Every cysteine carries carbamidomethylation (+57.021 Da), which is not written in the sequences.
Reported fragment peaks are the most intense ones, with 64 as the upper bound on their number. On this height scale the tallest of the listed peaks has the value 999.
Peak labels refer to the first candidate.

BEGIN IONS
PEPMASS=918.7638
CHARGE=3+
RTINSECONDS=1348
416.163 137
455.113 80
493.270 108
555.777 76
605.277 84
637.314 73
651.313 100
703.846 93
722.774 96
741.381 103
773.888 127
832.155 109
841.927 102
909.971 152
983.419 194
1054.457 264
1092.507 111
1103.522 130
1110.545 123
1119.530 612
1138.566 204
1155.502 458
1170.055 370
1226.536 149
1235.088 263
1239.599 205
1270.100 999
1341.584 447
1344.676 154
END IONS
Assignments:
  983.42 y8
  1054.46 y9 +A
  1155.50 y10 +T
  1226.54 y11 +A
  1119.53 y20++
  1170.06 y21++ +T
  1270.10 y23++ +AE
  651.31 b12++
Candidate: SQAETGEIKGHYLNATAGTCEEM(ox)IK (confidence 45%) or SQAETGEIKGHYLNATAGTCEEM(ox)LK (confidence 45%)
Neutral mass: 2753.270 Da

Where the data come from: Sample origin: Arabidopsis thaliana. Recorded for this sample: material: rosette leaf, StrepTactin affinity eluate. Cleavage enzyme: trypsin. Mass spectrometer used: Q Exactive.